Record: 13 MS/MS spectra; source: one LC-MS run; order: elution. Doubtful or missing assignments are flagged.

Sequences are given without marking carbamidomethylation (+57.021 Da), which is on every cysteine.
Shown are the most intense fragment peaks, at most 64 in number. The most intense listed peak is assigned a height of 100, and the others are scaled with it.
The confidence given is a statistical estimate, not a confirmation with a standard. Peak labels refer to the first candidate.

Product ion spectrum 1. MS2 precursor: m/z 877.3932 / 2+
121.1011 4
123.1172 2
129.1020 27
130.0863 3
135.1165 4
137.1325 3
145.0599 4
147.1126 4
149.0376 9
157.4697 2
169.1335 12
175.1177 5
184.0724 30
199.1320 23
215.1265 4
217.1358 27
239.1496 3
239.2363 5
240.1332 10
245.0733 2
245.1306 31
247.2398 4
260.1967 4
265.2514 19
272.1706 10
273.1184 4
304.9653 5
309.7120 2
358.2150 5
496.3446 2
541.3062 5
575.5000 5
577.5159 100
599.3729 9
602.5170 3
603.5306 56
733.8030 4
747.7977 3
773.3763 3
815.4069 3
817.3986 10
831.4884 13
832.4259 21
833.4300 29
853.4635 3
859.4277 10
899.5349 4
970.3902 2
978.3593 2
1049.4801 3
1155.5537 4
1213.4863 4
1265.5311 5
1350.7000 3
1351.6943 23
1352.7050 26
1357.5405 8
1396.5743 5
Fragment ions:
* 129.1020 = y1-H2O+
* 130.0863 = y1-NH3+
* 147.1126 = y1+
* 217.1358 = a2+
* 245.1306 = b2+
* 260.1967 = y2+
* 358.2150 = b3+
* 541.3062 = y5+
* 747.7977 = b13++
* 970.3902 = b8+
* 1049.4801 = y9+
* 1213.4863 = b10+
* 1265.5311 = y11+
* 1357.5405 = b12+
* 1396.5743 = y12+
Proposed peptide: IMIMTDQDQDGSHIK with a sodium ion in place of a proton (+21.982 Da) (unlocalised)
Confidence: 90%

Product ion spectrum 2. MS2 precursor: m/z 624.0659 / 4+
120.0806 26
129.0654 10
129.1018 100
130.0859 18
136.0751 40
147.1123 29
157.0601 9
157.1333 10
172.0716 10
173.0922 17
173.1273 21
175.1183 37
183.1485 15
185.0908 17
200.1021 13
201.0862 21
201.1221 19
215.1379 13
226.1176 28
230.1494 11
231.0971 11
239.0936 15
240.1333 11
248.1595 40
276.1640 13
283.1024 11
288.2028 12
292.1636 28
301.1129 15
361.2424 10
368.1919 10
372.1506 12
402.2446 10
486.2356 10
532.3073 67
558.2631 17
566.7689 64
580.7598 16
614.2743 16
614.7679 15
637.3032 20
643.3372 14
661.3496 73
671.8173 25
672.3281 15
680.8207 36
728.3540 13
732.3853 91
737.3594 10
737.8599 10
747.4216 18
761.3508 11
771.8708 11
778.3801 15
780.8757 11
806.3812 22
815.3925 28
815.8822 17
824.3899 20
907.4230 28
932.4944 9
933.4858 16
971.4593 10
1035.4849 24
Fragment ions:
* 129.1018 = y1-H2O+
* 130.0859 = y1-NH3+
* 136.0751 = imm. Y
* 147.1123 = y1+
* 172.0716 = internal GN
* 173.0922 = internal AE-CO
* 173.1273 = internal IS-CO
* 201.0862 = internal AE
* 201.1221 = internal IS
* 215.1379 = internal IT
* 230.1494 = y2-H2O+
* 231.0971 = internal TE
* 248.1595 = y2+
* 283.1024 = internal EGN-H2O
* 292.1636 = b2+
* 301.1129 = internal EGN
* 361.2424 = y3+
* 372.1506 = internal AEGN
* 532.3073 = y5+
* 580.7598 = b9++
* 637.3032 = b10++
* 643.3372 = y6-H2O+
* 661.3496 = y6+
* 671.8173 = b11-H2O++
* 680.8207 = b11++
* 728.3540 = b12-H2O++
* 732.3853 = y7+
* 737.3594 = b12++
* 737.8599 = b12++ M+1
* 771.8708 = b13-H2O++
* 780.8757 = b13++
* 815.3925 = b14-H2O++
* 815.8822 = b14-NH3++
* 824.3899 = b14++
* 932.4944 = y9+
Proposed peptide: YKTEKEEDHISISSLAEGNITK picked at isotope +1
Confidence: 99%
Calculated mass: 2491.2442 Da
Backbone bonds with an ion: 13 of 21

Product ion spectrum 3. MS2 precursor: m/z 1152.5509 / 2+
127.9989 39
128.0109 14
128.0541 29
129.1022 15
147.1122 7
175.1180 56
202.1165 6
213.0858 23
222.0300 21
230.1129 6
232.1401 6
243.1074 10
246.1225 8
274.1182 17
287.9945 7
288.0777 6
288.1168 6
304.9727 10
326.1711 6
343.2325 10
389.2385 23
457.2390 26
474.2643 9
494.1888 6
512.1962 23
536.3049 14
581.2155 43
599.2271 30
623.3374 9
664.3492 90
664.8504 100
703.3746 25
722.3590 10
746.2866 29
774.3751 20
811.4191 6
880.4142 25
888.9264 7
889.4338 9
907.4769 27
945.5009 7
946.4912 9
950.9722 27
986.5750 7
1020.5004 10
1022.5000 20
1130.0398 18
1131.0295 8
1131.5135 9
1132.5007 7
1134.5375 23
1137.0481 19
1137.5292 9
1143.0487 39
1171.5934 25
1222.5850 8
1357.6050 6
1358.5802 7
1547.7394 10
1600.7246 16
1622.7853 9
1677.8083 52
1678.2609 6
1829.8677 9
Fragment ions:
* 175.1180 = y1+
* 230.1129 = internal AAS
* 246.1225 = a2+
* 274.1182 = b2+
* 457.2390 = y4-NH3+
* 474.2643 = y4+
* 664.3492 = y12++
* 664.8504 = y12++ M+1
* 703.3746 = y7+
* 811.4191 = y15-NH3++
* 945.5009 = y9+
* 1131.5135 = b10+
* 1143.0487 = prec-NH3++
* 1171.5934 = y11+
* 1357.6050 = b12+
Proposed peptide: SWESSSPVDRPELEAASPTTR picked at isotope +2
Confidence: 90%
Calculated mass: 2301.0873 Da
Backbone bonds with an ion: 7 of 20

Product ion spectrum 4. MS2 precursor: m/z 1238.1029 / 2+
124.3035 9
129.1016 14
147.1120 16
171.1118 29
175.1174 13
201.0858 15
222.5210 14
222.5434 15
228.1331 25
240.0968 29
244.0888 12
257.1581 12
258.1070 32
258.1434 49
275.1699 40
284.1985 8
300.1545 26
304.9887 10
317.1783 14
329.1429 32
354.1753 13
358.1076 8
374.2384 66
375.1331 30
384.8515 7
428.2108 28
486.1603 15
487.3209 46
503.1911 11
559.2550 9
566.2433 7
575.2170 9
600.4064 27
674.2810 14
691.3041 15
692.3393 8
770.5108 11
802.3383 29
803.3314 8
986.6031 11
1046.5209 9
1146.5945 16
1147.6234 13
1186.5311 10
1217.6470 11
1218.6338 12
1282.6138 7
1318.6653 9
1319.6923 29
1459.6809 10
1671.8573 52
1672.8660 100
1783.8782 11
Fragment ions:
* 129.1016 = y1-H2O+
* 147.1120 = y1+
* 171.1118 = b2+
* 201.0858 = internal AE
* 228.1331 = internal VQ
* 240.0968 = internal EQ-H2O
* 257.1581 = y2-H2O+
* 258.1070 = internal EQ
* 258.1434 = y2-NH3+
* 275.1699 = y2+
* 284.1985 = internal GLL
* 300.1545 = b3+
* 329.1429 = internal AEQ
* 354.1753 = internal QPQ
* 374.2384 = y3+
* 375.1331 = internal QMD
* 428.2108 = b4+
* 487.3209 = y4+
* 503.1911 = internal QMDQ
* 559.2550 = b5+
* 600.4064 = y5+
* 674.2810 = b6+
* 770.5108 = y7+
* 802.3383 = b7+
* 1217.6470 = y11+
* 1671.8573 = y15+
* 1672.8660 = y15+ M+1
Proposed peptide: VAEQMDQPQQTACSEGLLIVQK picked at isotope +2
Confidence: 98%
Calculated mass: 2472.1989 Da
Backbone bonds with an ion: 13 of 21

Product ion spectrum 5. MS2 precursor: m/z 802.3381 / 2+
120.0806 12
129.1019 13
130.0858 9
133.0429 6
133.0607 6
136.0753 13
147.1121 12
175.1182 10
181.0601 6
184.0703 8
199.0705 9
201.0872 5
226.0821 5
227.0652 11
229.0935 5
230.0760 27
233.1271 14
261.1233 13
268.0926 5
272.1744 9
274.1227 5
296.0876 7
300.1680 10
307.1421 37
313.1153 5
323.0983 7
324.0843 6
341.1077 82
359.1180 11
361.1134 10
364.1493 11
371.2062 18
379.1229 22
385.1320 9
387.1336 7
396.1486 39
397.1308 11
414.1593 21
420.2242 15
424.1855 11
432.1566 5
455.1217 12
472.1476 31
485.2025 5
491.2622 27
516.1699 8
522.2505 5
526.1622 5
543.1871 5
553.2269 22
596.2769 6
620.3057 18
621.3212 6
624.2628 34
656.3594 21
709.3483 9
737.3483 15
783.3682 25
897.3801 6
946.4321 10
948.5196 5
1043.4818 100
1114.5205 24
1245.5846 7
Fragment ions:
* 129.1019 = y1-H2O+
* 130.0858 = y1-NH3+
* 133.0429 = imm. C(cam)
* 136.0753 = imm. Y
* 147.1121 = y1+
* 201.0872 = internal EA
* 226.0821 = b2-H2O+
* 227.0652 = b2-NH3+
* 230.0760 = internal NN(deam)
* 233.1271 = internal PY-CO
* 261.1233 = internal PY
* 274.1227 = internal LC
* 307.1421 = y2+
* 341.1077 = b3-H2O+
* 359.1180 = b3+
* 361.1134 = internal NN(deam)M
* 364.1493 = internal YEA
* 420.2242 = y3+
* 424.1855 = internal PYY
* 432.1566 = internal NN(deam)MA
* 472.1476 = b4-H2O+
* 491.2622 = y4+
* 522.2505 = y8++
* 543.1871 = b5-H2O+
* 553.2269 = internal PYYE
* 620.3057 = y5+
* 624.2628 = internal PYYEA
* 737.3483 = internal PYYEAL
* 783.3682 = y6+
* 946.4321 = y7+
* 1043.4818 = y8+
* 1114.5205 = y9+
Proposed peptide: ENN(deam)MAPYYEALCK
Confidence: 80%
Other possibilities: EN(deam)NMAPYYEALCK 15%
These differ only in where the modification sits.

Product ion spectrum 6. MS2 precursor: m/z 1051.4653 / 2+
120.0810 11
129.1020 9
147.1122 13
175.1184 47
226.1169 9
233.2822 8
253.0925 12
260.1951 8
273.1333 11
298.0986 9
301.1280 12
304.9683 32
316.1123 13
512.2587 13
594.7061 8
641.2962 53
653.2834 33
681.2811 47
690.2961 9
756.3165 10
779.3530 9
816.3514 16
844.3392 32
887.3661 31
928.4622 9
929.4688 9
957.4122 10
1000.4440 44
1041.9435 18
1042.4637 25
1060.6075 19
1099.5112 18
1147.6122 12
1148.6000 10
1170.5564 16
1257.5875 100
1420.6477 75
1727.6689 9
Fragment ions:
* 175.1184 = y1+
* 253.0925 = internal DH
* 273.1333 = internal HY-CO
* 298.0986 = b3-H2O+
* 301.1280 = internal HY
* 316.1123 = b3+
* 512.2587 = y4+
* 641.2962 = y5+
* 653.2834 = a6+
* 681.2811 = b6+
* 756.3165 = y6+
* 779.3530 = y13++
* 816.3514 = a7+
* 844.3392 = b7+
* 887.3661 = y7+
* 1000.4440 = y8+
* 1041.9435 = prec-H2O++
* 1042.4637 = prec-NH3++
* 1099.5112 = y9+
* 1170.5564 = y10+
* 1257.5875 = y11+
* 1420.6477 = y12+
Proposed peptide: EADLDHYSAVIMDEAHER picked at isotope +1
Confidence: 99%
Calculated mass: 2099.9218 Da
Backbone bonds with an ion: 12 of 17

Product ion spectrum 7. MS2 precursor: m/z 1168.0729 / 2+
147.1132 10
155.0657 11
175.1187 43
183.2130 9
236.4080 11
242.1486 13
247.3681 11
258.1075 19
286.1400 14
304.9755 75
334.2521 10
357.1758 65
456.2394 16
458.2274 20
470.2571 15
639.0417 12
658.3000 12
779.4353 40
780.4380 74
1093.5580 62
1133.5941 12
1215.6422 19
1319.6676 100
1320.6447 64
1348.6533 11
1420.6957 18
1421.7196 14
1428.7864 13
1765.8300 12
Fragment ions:
* 175.1187 = y1+
* 242.1486 = internal LQ
* 258.1075 = internal DAA
* 286.1400 = b3+
* 357.1758 = b4+
* 456.2394 = b5+
* 458.2274 = y4+
* 1093.5580 = y10+
* 1319.6676 = y12+
* 1320.6447 = b13-H2O+
* 1420.6957 = y13+
* 1765.8300 = y16+
Proposed peptide: VDAAVLTDETPEPPLQAEAPDR picked at isotope +1
Confidence: 90%
Calculated mass: 2333.1387 Da
Backbone bonds with an ion: 9 of 21

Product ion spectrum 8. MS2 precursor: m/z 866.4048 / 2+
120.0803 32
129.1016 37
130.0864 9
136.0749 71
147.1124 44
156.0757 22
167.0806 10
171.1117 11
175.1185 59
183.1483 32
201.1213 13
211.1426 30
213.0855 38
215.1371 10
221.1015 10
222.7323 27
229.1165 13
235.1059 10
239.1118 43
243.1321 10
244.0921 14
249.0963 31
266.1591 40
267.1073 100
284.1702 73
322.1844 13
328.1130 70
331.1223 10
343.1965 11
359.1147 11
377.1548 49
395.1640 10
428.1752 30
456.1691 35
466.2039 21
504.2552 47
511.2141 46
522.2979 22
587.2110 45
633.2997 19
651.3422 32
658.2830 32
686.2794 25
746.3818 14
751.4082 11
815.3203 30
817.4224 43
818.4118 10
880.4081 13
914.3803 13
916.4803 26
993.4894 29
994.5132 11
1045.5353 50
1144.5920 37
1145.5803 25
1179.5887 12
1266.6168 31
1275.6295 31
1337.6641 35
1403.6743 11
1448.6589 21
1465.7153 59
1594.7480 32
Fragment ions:
* 120.0803 = imm. F
* 175.1185 = y1+
* 239.1118 = a2+
* 249.0963 = b2-H2O+
* 267.1073 = b2+
* 322.1844 = y2+
* 377.1548 = b3-H2O+
* 395.1640 = b3+
* 466.2039 = b4+
* 651.3422 = y5+
* 880.4081 = y7+
* 993.4894 = y8+
* 1179.5887 = y10+
* 1266.6168 = y11+
* 1337.6641 = y12+
* 1465.7153 = y13+
* 1594.7480 = y14+
Proposed peptide: HEQASSVLNDISEFR
Confidence: 90%
Calculated mass: 1730.8224 Da
Backbone bonds with an ion: 10 of 14

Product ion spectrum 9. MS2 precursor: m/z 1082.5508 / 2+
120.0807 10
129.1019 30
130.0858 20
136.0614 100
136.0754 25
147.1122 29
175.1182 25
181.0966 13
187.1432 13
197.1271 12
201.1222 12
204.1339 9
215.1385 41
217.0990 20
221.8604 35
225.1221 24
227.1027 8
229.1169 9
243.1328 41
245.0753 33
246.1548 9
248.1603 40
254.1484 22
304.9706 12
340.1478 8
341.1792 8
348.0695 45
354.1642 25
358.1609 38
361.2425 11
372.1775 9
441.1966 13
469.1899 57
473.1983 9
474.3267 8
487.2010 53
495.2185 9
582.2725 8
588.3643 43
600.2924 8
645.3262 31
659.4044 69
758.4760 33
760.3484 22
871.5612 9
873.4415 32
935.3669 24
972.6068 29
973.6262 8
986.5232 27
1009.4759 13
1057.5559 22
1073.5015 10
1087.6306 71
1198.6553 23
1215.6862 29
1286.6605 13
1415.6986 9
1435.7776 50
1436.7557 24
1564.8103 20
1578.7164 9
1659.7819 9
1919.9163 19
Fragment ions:
* 129.1019 = y1-H2O+
* 130.0858 = y1-NH3+
* 136.0754 = imm. Y
* 147.1122 = y1+
* 201.1222 = internal DL-CO
* 215.1385 = a2+
* 225.1221 = b2-H2O+
* 229.1169 = internal DL
* 243.1328 = b2+
* 245.0753 = internal ED
* 248.1603 = y2+
* 340.1478 = internal LED-H2O
* 354.1642 = b3-H2O+
* 358.1609 = internal LED
* 361.2425 = y3+
* 372.1775 = b3+
* 469.1899 = b4-H2O+
* 474.3267 = y4+
* 487.2010 = b4+
* 582.2725 = b5-H2O+
* 588.3643 = y6+
* 600.2924 = b5+
* 659.4044 = y7+
* 758.4760 = y8+
* 871.5612 = y9+
* 972.6068 = y10+
* 1087.6306 = y11+
* 1198.6553 = y12-NH3+
* 1215.6862 = y12+
* 1435.7776 = y14+
* 1564.8103 = y15+
Proposed peptide: ELEDLEGYQN(deam)TIVAGGLITK
Confidence: 99%
Calculated mass: 2163.0947 Da
Backbone bonds with an ion: 16 of 19

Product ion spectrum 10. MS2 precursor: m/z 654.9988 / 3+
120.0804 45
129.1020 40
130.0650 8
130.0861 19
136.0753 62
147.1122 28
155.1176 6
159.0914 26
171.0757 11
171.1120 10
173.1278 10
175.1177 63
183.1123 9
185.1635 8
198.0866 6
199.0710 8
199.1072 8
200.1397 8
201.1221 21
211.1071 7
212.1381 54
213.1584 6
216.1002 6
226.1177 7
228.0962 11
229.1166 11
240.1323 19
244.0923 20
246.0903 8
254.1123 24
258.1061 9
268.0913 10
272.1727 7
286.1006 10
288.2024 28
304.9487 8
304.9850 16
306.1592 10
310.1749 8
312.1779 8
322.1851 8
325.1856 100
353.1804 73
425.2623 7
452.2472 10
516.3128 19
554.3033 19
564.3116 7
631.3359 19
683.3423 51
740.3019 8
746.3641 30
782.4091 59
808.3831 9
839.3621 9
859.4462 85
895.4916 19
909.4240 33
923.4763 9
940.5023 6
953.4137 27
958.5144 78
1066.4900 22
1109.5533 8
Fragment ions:
* 175.1177 = y1+
* 246.0903 = b2+
* 312.1779 = y2+
* 425.2623 = y3+
* 554.3033 = y4+
* 683.3423 = y5+
* 740.3019 = b6+
* 782.4091 = y6+
* 839.3621 = b7+
* 895.4916 = y7+
* 953.4137 = b8+
* 1066.4900 = b9+
Proposed peptide: MNVEHEVNLLVEEIHR picked at isotope +2
Confidence: 99%
Calculated mass: 1959.9836 Da
Backbone bonds with an ion: 11 of 15

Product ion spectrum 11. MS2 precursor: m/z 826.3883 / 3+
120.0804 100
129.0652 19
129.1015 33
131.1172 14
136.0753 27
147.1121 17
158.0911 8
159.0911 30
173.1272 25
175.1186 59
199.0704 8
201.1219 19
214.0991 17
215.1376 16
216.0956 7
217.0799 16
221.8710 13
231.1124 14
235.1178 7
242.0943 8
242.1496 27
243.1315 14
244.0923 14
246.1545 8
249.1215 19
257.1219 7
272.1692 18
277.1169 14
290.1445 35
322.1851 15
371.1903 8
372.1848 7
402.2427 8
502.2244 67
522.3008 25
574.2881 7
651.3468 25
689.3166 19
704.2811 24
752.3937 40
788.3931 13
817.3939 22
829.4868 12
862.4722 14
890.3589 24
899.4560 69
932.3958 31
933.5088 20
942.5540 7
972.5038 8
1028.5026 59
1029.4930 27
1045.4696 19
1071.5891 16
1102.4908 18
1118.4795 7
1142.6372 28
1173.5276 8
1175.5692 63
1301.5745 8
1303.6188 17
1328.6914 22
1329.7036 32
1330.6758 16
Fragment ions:
* 120.0804 = b2-H2O++
* 129.0652 = internal GA
* 158.0911 = y1-NH3+
* 173.1272 = internal TV-CO
* 175.1186 = y1+
* 199.0704 = internal DT-H2O
* 201.1219 = internal TV
* 216.0956 = internal QD-CO
* 217.0799 = internal DT
* 231.1124 = internal FT-H2O
* 242.1496 = internal LGA
* 244.0923 = internal QD
* 249.1215 = internal FT
* 257.1219 = internal GAQ
* 277.1169 = internal FE
* 322.1851 = y2+
* 372.1848 = b3+
* 522.3008 = y4+
* 651.3468 = y5+
* 752.3937 = y6+
* 899.4560 = y7+
* 932.3958 = b8+
* 1028.5026 = y8+
* 1045.4696 = b9+
* 1102.4908 = b10+
* 1173.5276 = b11+
* 1175.5692 = y9+
* 1301.5745 = b12+
* 1303.6188 = y10+
Proposed peptide: KQDQDTTDLGAQFEFTETVFR picked at isotope +1
Confidence: 99%
Calculated mass: 2475.1554 Da
Backbone bonds with an ion: 13 of 20

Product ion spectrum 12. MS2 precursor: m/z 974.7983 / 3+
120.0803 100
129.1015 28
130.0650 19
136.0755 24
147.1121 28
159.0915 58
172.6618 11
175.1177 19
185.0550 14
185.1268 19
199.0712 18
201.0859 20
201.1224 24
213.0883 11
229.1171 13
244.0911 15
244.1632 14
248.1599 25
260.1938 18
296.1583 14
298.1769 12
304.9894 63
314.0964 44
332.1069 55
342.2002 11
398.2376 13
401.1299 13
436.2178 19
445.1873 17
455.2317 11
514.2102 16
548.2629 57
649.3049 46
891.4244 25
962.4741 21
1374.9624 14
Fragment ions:
* 120.0803 = imm. F
* 129.1015 = y1-H2O+
* 147.1121 = y1+
* 185.0550 = b2-H2O+
* 185.1268 = internal LA
* 201.0859 = internal AE
* 201.1224 = internal LS
* 229.1171 = internal DL
* 244.0911 = internal QD
* 248.1599 = y2+
* 296.1583 = internal PPT
* 314.0964 = b3-H2O+
* 332.1069 = b3+
* 445.1873 = b4+
* 514.2102 = b5-H2O+
* 548.2629 = y5+
* 649.3049 = y6+
* 891.4244 = y8+
* 962.4741 = y9+
Proposed peptide: DSELSPPTSAPSLVSFDDLAELTGQDTK picked at isotope +2
Confidence: 90%
Calculated mass: 2919.3873 Da
Backbone bonds with an ion: 8 of 27

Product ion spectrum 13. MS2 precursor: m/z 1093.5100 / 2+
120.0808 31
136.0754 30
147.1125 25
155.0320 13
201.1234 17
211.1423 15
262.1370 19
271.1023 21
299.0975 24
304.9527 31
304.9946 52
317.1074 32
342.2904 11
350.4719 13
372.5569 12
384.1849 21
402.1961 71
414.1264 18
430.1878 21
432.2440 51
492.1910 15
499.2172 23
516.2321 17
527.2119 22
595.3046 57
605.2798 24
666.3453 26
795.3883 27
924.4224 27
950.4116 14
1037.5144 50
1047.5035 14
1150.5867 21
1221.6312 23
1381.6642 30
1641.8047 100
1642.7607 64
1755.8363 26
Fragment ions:
* 136.0754 = imm. Y
* 147.1125 = y1+
* 262.1370 = y2+
* 299.0975 = b4-H2O+
* 317.1074 = b4+
* 402.1961 = a5+
* 430.1878 = b5+
* 432.2440 = y4+
* 492.1910 = internal PYCA
* 527.2119 = b6-NH3+
* 595.3046 = y5+
* 666.3453 = y6+
* 795.3883 = y7+
* 924.4224 = y8+
* 1037.5144 = y9+
* 1150.5867 = y10+
* 1221.6312 = y11+
* 1381.6642 = y12+
* 1641.8047 = y14+
* 1755.8363 = y15+
Proposed peptide: N(deam)GSGINPYCALIEEAYGLDK picked at isotope +1
Confidence: 90%
Calculated mass: 2184.0045 Da
Backbone bonds with an ion: 14 of 19

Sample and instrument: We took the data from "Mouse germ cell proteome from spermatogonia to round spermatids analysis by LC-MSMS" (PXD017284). The sample is from Mus musculus. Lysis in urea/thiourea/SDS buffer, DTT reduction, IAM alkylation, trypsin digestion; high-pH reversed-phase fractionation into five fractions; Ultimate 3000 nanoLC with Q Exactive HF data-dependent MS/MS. Conditions of this sample: material: male germ cells; fraction: fraction 1. enzyme=trypsin. Acquisition: HCD on Q Exactive HF.